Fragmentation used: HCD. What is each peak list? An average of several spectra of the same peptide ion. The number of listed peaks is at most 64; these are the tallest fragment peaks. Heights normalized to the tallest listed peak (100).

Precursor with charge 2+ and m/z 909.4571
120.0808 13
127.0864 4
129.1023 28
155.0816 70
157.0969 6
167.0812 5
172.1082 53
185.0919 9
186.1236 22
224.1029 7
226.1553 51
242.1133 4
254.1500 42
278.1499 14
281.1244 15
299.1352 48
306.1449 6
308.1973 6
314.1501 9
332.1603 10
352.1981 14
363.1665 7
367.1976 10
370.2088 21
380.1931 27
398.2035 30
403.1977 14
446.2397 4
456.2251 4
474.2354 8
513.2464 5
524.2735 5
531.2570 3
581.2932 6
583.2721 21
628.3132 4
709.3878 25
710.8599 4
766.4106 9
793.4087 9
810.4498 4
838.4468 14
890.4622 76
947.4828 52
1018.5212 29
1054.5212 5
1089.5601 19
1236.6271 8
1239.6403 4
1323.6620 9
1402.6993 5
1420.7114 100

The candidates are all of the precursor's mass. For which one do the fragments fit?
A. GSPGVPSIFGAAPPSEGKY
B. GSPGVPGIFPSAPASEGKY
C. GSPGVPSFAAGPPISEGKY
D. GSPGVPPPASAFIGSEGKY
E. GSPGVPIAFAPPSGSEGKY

Candidate C: GSPGVPSFAAGPPISEGKY. b and y ions with a match: 9 for A, 8 for B, 14 for C, 8 for D and 8 for E.

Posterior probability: 0.98
Peak identities:
mz,ion
367.1976,y3
583.2721,y5
793.4087,y7
890.4622,y8
947.4828,y9
1018.5212,y10
1089.5601,y11
1236.6271,y12
1323.6620,y13
1420.7114,y14
710.8599,y14++
242.1133,b3
299.1352,b4
398.2035,b5
1402.6993,y14-H2O
224.1029,b3-H2O
281.1244,b4-H2O
380.1931,b5-H2O
370.2088,a5
127.0864,int PG-CO
129.1023,int GV-CO
155.0816,int PG
157.0969,int GV
167.0812,int SP-H2O
185.0919,int SP
186.1236,int GK
254.1500,int PGV
306.1449,int SFA
308.1973,int PPI
314.1501,int PSF-H2O
332.1603,int PSF
403.1977,int PSFA
474.2354,int PSFAA
524.2735,int PPISE
531.2570,int PSFAAG
581.2932,int PPISEG
120.0808,Imm-F